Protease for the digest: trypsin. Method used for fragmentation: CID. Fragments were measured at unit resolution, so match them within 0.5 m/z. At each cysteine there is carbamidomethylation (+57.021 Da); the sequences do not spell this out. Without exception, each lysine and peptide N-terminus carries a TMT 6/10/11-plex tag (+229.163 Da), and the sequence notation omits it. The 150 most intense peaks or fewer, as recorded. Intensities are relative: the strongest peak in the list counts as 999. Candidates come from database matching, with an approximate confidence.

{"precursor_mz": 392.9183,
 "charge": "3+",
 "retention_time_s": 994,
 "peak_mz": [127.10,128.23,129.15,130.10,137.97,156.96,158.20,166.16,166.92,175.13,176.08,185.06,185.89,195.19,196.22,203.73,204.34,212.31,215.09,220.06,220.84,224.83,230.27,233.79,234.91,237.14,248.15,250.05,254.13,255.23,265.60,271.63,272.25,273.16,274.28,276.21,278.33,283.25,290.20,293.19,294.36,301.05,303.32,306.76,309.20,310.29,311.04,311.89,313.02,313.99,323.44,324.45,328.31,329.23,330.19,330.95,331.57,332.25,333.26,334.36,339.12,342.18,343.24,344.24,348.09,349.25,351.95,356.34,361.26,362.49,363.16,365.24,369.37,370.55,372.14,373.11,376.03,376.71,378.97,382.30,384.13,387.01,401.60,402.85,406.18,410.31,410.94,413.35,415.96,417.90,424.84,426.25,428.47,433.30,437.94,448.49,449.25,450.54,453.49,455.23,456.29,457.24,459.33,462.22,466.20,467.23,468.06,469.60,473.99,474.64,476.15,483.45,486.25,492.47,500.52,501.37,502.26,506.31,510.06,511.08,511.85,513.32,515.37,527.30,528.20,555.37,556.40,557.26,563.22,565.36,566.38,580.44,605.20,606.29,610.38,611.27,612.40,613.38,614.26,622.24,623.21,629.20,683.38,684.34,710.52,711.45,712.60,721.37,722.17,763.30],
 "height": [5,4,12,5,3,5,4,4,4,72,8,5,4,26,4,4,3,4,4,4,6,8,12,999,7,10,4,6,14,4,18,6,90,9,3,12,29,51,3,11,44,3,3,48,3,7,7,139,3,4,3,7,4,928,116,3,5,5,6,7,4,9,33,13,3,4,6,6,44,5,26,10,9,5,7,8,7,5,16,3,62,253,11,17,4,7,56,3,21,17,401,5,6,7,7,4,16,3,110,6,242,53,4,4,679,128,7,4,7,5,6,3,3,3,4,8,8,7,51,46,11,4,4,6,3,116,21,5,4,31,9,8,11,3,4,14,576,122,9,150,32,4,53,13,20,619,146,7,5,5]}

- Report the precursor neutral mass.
  1175.733 Da, obtained as 3 × (m/z − 1.00728).

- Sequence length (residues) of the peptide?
  Length: 9 residues.

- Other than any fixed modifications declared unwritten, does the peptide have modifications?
  None.

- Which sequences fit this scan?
  LLVGVHGPR (99%)

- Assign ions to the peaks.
  233.79,y4++
329.23,y3
466.20,y4
711.45,b5
612.40,b4
424.84,b6++
387.01,prec-H2O+++
456.29,b2
622.24,y6
712.60,b5 iso1
311.89,y6++
467.23,y4 iso1
613.38,b4 iso1
555.37,b3
453.49,b7++
272.25,y2
175.13,y1
457.24,b2 iso1
283.25,y5++
306.76,b4++
361.26,y7++
343.24,b1
623.21,y6 iso1
565.36,y5
556.40,b3 iso1
566.38,y5 iso1

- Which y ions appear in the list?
  y1, y2, y3, y4, y5, y6 and y7.